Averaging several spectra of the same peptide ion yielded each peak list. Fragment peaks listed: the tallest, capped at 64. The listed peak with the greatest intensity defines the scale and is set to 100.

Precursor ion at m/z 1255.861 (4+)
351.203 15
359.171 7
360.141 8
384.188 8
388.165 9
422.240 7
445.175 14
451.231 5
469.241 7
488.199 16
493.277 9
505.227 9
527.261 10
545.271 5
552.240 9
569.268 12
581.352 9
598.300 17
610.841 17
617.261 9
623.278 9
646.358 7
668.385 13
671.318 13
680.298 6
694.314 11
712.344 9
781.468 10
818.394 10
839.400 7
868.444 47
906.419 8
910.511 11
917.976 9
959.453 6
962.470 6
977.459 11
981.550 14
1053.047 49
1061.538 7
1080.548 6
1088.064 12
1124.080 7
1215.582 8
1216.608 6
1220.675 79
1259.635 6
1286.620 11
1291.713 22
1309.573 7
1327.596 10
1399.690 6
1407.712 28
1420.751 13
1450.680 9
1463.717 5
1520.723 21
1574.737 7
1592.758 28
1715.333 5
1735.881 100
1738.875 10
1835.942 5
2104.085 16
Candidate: AAPAASFPVM(ox)QQAYAAPMMQQPAQSNAAAPATVPSMEAPAAAEISGHIVR, 0.90
Mods: oxidation on M10
Bonds covered: 19 of 49
Ions assigned:
351.203 15 n/a
359.171 7 n/a
360.141 8 internal PMM
384.188 8 internal PAQS
388.165 9 internal MQQ
422.240 7 n/a
445.175 14 internal PSME
451.231 5 b6-H2O
469.241 7 b6
488.199 16 internal PMMQ
493.277 9 n/a
505.227 9 n/a
527.261 10 n/a
545.271 5 n/a
552.240 9 n/a
569.268 12 internal PAQSNA
581.352 9 y5
598.300 17 b7-H2O
610.841 17 y12²⁺
617.261 9 n/a
623.278 9 n/a
646.358 7 y13²⁺
668.385 13 y6
671.318 13 internal PVM(ox)QQA
680.298 6 n/a
694.314 11 n/a
712.344 9 n/a
781.468 10 y7
818.394 10 n/a
839.400 7 n/a
868.444 47 y17²⁺
906.419 8 n/a
910.511 11 y8
917.976 9 y18²⁺
959.453 6 n/a
962.470 6 n/a
977.459 11 n/a
981.550 14 y9
1053.047 49 n/a
1061.538 7 n/a
1080.548 6 n/a
1088.064 12 y22²⁺
1124.080 7 n/a
1215.582 8 b12
1216.608 6 n/a
1220.675 79 y12
1259.635 6 y26²⁺
1286.620 11 b13
1291.713 22 y13
1309.573 7 n/a
1327.596 10 n/a
1399.690 6 n/a
1407.712 28 y29²⁺
1420.751 13 y14
1450.680 9 n/a
1463.717 5 n/a
1520.723 21 b15
1574.737 7 b16-NH3
1592.758 28 n/a
1715.333 5 y34²⁺
1735.881 100 y17
1738.875 10 n/a
1835.942 5 n/a
2104.085 16 y21

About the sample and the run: Derived from Escherichia coli. Peptides were fragmented with HCD.